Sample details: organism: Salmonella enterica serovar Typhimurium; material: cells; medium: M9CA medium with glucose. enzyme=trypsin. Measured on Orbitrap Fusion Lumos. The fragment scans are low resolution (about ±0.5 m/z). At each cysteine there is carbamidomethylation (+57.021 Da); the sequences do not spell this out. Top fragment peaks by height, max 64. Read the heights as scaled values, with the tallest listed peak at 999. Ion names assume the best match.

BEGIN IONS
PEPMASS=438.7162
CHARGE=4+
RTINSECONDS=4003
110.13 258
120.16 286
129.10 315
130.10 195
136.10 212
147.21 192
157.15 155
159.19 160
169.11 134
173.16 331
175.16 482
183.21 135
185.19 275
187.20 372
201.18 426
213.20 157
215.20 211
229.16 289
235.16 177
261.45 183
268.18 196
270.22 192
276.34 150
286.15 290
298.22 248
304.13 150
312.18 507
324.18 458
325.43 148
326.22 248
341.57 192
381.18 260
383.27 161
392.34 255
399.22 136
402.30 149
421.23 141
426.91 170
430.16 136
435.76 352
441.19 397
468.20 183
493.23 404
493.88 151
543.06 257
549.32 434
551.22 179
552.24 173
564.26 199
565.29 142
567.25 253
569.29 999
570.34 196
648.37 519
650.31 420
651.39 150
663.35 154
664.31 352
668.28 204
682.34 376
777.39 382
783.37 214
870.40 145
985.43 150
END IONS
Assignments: Imm-H = 110.13 | Imm-W = 159.19 | y1 = 175.16 | y2 = 312.18 | b2 = 324.18 | b3 = 381.18 | y6^2 = 392.34 | y7^2 = 435.76 | y3 = 441.19 | b4 = 468.20 | y8^2 = 493.23 | y9^2 = 543.06 | b5 = 567.25 | y4 = 569.29 | y4 isotope = 570.34 | b6-H2O = 650.31 | b6-H2O isotope = 651.39 | b6 = 668.28 | y5 = 682.34 | y6 = 783.37 | y7 = 870.40 | y8 = 985.43
Hits:
1. WHGSVTVDSTIQEHR [low, 50%]
2. WHGSVTVDSTLQEHR [low, 50%]
Leucine and isoleucine cannot be told apart here.